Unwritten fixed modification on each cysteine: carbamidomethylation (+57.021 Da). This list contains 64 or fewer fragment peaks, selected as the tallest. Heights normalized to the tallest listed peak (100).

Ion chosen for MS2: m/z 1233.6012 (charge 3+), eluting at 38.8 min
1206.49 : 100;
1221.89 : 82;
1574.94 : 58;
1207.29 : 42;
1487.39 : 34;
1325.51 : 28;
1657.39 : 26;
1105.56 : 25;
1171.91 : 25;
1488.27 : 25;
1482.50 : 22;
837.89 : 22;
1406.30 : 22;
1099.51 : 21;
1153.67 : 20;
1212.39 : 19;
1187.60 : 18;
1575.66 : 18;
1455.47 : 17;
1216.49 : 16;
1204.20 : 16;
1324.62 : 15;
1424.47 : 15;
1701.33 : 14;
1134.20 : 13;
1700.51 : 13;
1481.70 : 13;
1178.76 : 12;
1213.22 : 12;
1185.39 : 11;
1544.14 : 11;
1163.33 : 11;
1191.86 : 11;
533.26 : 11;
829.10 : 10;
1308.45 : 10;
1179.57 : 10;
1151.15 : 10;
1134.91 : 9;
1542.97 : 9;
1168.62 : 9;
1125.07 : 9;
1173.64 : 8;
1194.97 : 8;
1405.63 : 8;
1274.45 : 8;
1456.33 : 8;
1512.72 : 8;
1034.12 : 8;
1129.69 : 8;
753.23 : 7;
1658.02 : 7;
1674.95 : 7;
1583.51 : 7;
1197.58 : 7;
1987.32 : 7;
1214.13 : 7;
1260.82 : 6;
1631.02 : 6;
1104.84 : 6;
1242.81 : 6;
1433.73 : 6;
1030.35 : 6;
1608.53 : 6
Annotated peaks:
533.26	y4
1197.58	y10
1325.51	y11 +Q
1674.95	y14 +LHV
837.89	y14(2+)
1125.07	y19(2+)
1153.67	y20(2+) +G
1204.20	y21(2+) +T
1260.82	y22(2+) +I
1324.62	y23(2+) +Q
1406.30	y24(2+) +Y
1487.39	y25(2+) +Y
1544.14	y26(2+) +L
1657.39	y28(2+) +PE
1105.56	y28(3+)
1171.91	y30(3+) +IS
1187.60	b21(2+)
1308.45	y11-NH3
1178.76	b21-H2O(2+)
1242.81	b22-H2O(2+)
1481.70	b26-H2O(2+)
1574.94	b28-H2O(2+)
1099.51	b29(3+) or y28-H2O(3+)
1424.47	y12 or b25-H2O(2+)
First choice: QGISPELYYQITGTTEKDLHVQM[Oxidation]ESDADERTK (90%)
Molecular formula: C157H248N42O59S | Calculated mass: 3697.7418 Da | Precursor error: +10.8 ppm | Explained intensity: 42% | Backbone bonds with an ion: 14 of 31 | Organism: Trichococcus patagoniensis

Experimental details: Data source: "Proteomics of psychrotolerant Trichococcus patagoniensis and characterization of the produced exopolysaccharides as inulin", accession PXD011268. Sample source (organism): Trichococcus patagoniensis. Experimental condition: strain: DSM 18806T; material: cells; treatment: growth at 30 °C; extract: French press lysate, in-gel tryptic digest; fraction: gel slice b. Protease for the digest: trypsin. Instrument: LTQ Orbitrap, CID. Fragment masses are of low resolution, good to about 0.5 m/z.